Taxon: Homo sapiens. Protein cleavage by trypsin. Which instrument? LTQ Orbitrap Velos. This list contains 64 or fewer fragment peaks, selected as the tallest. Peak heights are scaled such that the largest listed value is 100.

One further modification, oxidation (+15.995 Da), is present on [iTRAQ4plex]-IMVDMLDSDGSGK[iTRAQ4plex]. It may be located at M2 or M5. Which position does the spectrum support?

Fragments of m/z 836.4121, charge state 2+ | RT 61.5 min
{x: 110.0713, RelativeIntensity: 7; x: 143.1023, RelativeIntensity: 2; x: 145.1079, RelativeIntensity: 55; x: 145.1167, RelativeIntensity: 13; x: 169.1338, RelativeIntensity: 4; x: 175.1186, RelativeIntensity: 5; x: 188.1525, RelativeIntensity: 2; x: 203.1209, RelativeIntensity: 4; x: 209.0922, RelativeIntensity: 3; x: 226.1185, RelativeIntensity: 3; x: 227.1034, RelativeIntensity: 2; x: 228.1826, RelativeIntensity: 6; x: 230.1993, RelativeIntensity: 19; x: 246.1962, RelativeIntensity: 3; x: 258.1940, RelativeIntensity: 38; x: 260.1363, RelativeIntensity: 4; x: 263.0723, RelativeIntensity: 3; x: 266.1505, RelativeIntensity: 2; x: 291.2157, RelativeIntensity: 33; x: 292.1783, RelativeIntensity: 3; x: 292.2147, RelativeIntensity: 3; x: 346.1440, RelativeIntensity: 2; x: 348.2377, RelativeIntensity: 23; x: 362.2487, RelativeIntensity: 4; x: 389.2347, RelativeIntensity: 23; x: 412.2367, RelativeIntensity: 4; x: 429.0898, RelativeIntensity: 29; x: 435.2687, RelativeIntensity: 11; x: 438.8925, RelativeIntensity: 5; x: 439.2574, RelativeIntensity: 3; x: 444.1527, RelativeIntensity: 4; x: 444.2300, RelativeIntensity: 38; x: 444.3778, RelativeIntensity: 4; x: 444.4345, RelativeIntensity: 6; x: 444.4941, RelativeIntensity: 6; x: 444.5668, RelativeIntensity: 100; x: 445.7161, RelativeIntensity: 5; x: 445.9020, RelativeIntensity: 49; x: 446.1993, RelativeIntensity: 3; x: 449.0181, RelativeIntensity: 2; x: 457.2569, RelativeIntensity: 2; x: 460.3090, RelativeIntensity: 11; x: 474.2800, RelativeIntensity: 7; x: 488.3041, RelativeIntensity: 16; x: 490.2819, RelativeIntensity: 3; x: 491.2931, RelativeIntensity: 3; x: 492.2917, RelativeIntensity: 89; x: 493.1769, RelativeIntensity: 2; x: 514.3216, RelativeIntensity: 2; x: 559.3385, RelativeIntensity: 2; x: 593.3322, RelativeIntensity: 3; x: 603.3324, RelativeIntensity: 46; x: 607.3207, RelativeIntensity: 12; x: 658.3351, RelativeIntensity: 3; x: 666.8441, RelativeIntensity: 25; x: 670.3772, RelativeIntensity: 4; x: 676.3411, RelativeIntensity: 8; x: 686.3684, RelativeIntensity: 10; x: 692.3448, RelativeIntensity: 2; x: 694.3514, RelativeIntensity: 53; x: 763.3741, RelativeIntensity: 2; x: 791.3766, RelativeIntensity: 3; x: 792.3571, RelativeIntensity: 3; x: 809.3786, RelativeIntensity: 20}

The evidence from b2+ at 389.2347, b3+ at 488.3041 and b4+ at 603.3324 fits M5 and not M2. M5 is the site: [iTRAQ4plex]-IMVDM[Oxidation]LDSDGSGK[iTRAQ4plex].

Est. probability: 99%
Assigned peaks: 145.1079 (cleaved tag), 230.1993 (a1+), 258.1940 (b1+), 263.0723 (DM[Oxidation] internal), 291.2157 (y1+), 292.2147 (y1+ iso1), 346.1440 (MVD internal), 348.2377 (y2+), 389.2347 (b2+), 435.2687 (y3+), 460.3090 (a3+), 474.2800 (y4-H2O+), 488.3041 (b3+), 492.2917 (y4+), 493.1769 (MVDM[Oxidation] internal), 603.3324 (b4+), 607.3207 (y5+), 676.3411 (y6-H2O+), 686.3684 (b5-CH4SO+), 694.3514 (y6+), 792.3571 (y7-NH3+), 809.3786 (y7+)